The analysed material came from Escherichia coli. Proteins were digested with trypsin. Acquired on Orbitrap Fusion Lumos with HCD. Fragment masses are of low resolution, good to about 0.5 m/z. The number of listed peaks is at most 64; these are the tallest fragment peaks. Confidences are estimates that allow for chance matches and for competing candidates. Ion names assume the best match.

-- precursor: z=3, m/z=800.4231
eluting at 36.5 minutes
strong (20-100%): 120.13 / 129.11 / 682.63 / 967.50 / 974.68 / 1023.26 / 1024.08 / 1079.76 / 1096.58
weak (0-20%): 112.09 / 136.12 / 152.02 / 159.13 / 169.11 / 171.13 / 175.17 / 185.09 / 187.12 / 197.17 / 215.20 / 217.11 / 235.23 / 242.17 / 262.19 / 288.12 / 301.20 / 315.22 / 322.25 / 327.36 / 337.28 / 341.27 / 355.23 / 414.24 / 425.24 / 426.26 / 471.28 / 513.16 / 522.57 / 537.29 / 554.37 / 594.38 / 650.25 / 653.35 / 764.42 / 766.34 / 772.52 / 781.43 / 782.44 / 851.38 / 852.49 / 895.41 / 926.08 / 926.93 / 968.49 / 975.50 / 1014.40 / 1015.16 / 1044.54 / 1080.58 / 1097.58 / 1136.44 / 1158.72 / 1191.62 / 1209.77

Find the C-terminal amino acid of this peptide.
That is arginine (R).

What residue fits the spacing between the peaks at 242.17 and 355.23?
Gap 113.06: leucine or isoleucine (L/I), residue mass 113.08.

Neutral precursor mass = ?
That works out to 2398.247 Da: (m/z − 1.00728) × 3.

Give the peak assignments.
1023.26 y18++, 974.68 y17++, 120.13 imm(F), 1079.76 y19++, 175.17 y1+, 851.38 y7-H2O+, 1136.44 y20++, 322.25 y2+, 355.23 b3+, 852.49 y7-H2O+ iso1, 766.34 b14++, 337.28 b3-H2O+, 327.36 a3+, 242.17 b2+, 926.08 y16++, 764.42 b7+

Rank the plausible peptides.
  KLIPPSQTFPRPAPMSEAEFR - 99%

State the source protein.
Transaldolase A (talA, P0A869), residues 261 to 281.

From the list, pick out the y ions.
y1, y2, y16, y17, y18, y19 and y20.